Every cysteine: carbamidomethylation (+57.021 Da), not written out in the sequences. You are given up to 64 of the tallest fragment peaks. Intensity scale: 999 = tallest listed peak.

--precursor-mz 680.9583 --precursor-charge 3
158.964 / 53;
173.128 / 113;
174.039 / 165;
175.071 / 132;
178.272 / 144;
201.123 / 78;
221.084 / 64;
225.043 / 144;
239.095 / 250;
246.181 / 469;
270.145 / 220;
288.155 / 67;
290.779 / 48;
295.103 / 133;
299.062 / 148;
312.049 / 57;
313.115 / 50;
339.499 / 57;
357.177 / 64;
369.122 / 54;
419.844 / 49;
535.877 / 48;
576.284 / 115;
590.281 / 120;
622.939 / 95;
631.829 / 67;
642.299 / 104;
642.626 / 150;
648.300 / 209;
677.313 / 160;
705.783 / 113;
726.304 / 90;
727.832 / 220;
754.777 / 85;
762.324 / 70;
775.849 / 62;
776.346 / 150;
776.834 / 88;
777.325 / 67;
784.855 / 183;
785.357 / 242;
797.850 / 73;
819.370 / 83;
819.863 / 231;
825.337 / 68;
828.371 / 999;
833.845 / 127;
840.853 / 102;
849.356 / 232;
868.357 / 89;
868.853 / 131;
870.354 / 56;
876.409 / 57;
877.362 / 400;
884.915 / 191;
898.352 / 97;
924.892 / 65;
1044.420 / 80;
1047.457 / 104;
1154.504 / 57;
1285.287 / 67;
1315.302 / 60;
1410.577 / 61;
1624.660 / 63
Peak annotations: 246.181 is y2 +VK, 726.304 is y13^2, 776.834 is y14^2 +T, 833.845 is y15^2 +N, 877.362 is y16^2 +S, 622.939 is y17^3 +I, 175.071 is b2 +SS, 288.155 is b3 +I, 590.281 is b6 +SNT, 840.853 is b16^2, 898.352 is b17^2 +D, 576.284 is y11-H2O^2, 677.313 is y13-H3PO4^2, 727.832 is y14-H3PO4^2, 784.855 is y15-H3PO4^2, 825.337 is y15-NH3^2, 828.371 is y16-H3PO4^2, 868.357 is y16-H2O^2, 868.853 is y16-NH3^2, 884.915 is y17-H3PO4^2, 924.892 is y17-H2O^2, 270.145 is b3-H2O, 357.177 is b4-H2O, 849.356 is b17-H3PO4^2, 648.300 is p-H3PO4^3, 173.128 is int. SI-CO, 201.123 is int. SI, 777.325 is y14^2 13C, 785.357 is y15-H3PO4^2 13C
Interpretation: SSISNTS[Phospho]DHDGANRASDVK
Confidence: tentative
Close rivals: SSISNTSDHDGANRAS[Phospho]DVK [doubtful]

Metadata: Species listed for the study: Saccharomyces cerevisiae and Homo sapiens. The sample: extract: phosphopeptides (Fe(III)-IMAC enrichment). MS/MS acquired on Orbitrap Fusion Lumos.